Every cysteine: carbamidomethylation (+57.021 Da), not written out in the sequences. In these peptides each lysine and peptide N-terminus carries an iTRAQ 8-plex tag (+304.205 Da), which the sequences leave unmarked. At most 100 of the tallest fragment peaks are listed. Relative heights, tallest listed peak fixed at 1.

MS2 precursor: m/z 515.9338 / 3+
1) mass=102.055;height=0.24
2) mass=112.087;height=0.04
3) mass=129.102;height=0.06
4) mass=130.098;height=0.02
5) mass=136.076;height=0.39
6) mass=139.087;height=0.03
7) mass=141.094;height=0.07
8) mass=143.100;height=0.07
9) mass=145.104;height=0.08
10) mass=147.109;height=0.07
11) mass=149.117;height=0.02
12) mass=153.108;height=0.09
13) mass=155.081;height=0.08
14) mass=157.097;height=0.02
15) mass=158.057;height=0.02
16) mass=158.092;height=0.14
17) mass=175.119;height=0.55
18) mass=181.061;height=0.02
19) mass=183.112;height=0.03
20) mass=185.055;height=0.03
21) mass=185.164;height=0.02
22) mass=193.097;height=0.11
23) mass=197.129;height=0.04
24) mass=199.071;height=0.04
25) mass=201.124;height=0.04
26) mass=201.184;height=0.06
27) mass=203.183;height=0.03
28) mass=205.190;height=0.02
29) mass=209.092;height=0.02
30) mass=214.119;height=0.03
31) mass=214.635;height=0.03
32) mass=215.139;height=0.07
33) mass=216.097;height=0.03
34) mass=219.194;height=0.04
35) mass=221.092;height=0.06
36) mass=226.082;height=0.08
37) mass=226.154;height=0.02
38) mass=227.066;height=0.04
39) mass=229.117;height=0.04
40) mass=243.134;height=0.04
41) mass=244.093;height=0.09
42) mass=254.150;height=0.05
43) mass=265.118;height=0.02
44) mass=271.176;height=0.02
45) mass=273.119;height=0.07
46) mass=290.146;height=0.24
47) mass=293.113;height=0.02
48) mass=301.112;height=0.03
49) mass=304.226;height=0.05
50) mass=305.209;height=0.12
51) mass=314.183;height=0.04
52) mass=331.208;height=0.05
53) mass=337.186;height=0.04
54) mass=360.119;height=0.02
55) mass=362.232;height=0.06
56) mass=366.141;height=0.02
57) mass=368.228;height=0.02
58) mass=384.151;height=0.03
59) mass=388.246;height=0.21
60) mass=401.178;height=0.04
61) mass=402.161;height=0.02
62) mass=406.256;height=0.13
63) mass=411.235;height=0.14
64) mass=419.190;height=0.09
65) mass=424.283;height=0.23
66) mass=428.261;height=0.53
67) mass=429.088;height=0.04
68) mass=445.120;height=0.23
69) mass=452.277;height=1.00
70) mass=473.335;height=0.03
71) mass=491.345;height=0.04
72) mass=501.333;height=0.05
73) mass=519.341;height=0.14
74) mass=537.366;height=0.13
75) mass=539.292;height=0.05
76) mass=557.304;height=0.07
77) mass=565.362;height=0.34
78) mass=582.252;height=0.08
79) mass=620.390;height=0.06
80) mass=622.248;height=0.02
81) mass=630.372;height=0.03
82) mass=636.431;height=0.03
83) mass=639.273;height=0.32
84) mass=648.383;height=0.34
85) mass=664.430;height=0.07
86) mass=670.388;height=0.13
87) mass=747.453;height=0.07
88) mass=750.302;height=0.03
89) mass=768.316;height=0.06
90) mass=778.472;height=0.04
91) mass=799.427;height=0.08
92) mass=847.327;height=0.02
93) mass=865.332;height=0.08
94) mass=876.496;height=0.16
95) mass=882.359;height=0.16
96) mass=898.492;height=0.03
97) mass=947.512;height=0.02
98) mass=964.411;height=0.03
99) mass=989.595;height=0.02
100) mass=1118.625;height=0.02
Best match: FLVNEGYEDR
Est. probability: 0.99
Chemical formula: C62[13C]7H104N17[15N]O22; Intensity explained: 53%; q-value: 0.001; Neutral mass: 1544.780 Da; Order not fixed by the main ion series: none
Peaks accounted for: y1 +R = 175.119, y2 +D = 290.146, y3 +E = 419.190, y4 +Y = 582.252, y5 +G = 639.273, y6 +E = 768.316, y7 +N = 882.359, b1 +F = 452.277, b2 +L = 565.362, b3 +V = 664.430, b4 +N = 778.472, y1-17 = 158.092, y2-17 = 273.119, y3-18 = 401.178, y3-17 = 402.161, y5-17 = 622.248, y6-18 = 750.302, y7-17 = 865.332, b6-17 = 947.512, a1 = 424.283, a2 = 537.366, internal GY-28 = 193.097, internal VN = 214.119, internal NE-28 = 216.097, internal GY = 221.092, internal NE-18 = 226.082, internal NE = 244.093, internal YE-28 = 265.118, internal YE = 293.113, internal NEG = 301.112, imm(E) = 102.055, imm(R-17) = 112.087, imm(Y) = 136.076, whole tag = 305.209

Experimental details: The material is from Rattus rattus. Sample conditions: material: INS-1E insulinoma cells; strain: INS-1E. Cleaved with trypsin. These are HCD spectra acquired on LTQ Orbitrap Velos.